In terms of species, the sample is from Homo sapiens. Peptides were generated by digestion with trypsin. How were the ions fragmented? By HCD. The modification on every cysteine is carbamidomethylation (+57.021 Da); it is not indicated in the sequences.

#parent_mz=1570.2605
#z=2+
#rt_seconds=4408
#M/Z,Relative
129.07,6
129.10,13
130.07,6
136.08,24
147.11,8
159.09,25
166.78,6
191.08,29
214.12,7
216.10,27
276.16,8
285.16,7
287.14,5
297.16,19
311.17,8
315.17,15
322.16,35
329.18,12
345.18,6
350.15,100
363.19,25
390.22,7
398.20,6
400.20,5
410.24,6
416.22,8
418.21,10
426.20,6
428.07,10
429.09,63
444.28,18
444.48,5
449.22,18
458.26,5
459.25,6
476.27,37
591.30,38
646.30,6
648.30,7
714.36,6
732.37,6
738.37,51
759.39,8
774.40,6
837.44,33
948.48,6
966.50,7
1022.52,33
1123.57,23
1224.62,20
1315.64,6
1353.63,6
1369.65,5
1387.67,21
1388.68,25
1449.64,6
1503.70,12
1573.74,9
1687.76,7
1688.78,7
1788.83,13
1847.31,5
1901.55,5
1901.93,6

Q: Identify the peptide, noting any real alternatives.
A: YWVNTLSSSSLLTNADYTTGQVFDLSEK, 0.99

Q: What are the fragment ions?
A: y1 = 147.11 | y2 = 276.16 | y3 = 363.19 | y4 = 476.27 | y5 = 591.30 | y6 = 738.37 | y7 = 837.44 | y9 = 1022.52 | y10 = 1123.57 | y11 = 1224.62 | y12 = 1387.67 | y14 = 1573.74 | y16 = 1788.83 | y17 = 1901.93 | b2 = 350.15 | b3 = 449.22 | y1-H2O = 129.10 | y3-H2O = 345.18 | y4-H2O = 458.26 | b5-H2O = 646.30 | b6-H2O = 759.39 | a2 = 322.16 | int(VN) = 214.12 | int(NT) = 216.10 | int(GQV) = 285.16 | int(TNA) = 287.14 | int(VNT-H2O) = 297.16 | int(NTL-H2O) = 311.17 | int(VNT) = 315.17 | int(NTL) = 329.18 | int(WVN) = 400.20 | int(NTLS) = 416.22 | immonium Y = 136.08 | immonium W = 159.09 | y12 isotope = 1388.68